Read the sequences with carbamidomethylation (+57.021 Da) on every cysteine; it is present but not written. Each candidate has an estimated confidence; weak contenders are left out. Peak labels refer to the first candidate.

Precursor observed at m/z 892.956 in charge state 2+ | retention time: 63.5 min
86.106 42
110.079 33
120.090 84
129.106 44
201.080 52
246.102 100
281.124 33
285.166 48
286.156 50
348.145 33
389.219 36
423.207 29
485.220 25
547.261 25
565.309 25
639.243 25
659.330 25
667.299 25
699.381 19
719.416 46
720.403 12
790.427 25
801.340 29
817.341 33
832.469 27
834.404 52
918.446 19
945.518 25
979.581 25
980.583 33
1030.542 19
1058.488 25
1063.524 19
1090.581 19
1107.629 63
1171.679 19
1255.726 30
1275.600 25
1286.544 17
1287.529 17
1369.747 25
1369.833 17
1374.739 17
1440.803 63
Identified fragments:
| m/z | ion |
|---|---|
| 720.403 | y6 |
| 980.583 | y8 |
| 1255.726 | y10 |
| 1369.747 | y11 |
| 1440.803 | y12 |
| 246.102 | b2 |
| 659.330 | b6-H2O |
Likeliest peptide: MNVANFQFLFDLGLR (90%)
Modified residues: none
Chemical formula: C83H125N21O21S
Calculated mass: 1783.9080 Da
Intensity explained: 20%
Bonds covered: 6 of 14
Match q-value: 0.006
From protein: Outer membrane beta-barrel protein (RGC63_08430, A0AAW9KE35)
Location: 80-94
Neutral mass: 1783.897 Da
Residues the ladder does not order: M1-N2, F6-Q7, F8-L9, F10-R15

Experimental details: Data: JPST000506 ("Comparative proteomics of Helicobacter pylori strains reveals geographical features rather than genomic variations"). Experimental condition: organism: Helicobacter pylori. The digest was prepared with trypsin.